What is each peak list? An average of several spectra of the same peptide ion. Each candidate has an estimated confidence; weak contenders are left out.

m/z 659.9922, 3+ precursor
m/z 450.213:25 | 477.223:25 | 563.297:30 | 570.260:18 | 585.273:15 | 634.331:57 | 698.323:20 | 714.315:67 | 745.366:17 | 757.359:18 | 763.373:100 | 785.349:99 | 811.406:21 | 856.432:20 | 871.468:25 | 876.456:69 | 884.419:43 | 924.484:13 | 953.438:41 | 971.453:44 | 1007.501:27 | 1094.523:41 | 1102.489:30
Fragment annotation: y7 (763.373), b7 (785.349), y8 (876.456), b6 (714.315), y6 (634.331), b9 (971.453), b8 (884.419), b9-H2O (953.438), y10 (1094.523), y5 (563.297), b10 (1102.489), y9 (1007.501), b9-H2O^2 (477.223), y4 (450.213), a8 (856.432), a7 (757.359), y7-H2O (745.366), b5 (585.273)
Call: RPEMAEAVSMLEAIDTSK (prob. 99%)
Mods: none | Monoisotopic mass: 1976.9547 Da | Share of listed intensity explained: 89% | Order not shown by the fragments: R1-A5, D15-K18

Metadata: Source species: Zea mays. Peptide fragmentation: CID.